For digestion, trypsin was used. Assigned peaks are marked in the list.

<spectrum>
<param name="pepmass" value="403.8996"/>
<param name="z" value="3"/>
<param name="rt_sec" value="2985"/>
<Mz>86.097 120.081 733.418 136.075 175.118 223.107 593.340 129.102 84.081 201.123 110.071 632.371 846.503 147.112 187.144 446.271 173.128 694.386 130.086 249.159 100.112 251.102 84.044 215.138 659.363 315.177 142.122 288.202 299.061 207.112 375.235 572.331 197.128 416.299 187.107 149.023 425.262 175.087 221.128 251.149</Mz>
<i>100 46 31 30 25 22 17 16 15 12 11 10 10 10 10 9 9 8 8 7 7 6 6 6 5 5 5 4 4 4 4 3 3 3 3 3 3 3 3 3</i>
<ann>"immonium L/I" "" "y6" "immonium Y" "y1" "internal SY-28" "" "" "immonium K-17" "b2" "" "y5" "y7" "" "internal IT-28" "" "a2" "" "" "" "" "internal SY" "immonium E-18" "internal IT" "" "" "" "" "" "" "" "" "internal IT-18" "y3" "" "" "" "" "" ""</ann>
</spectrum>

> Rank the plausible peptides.
1) ISYITSEIKR, very strong

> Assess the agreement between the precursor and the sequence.
Against the calculated m/z of 403.8994, the error is +0.4 ppm.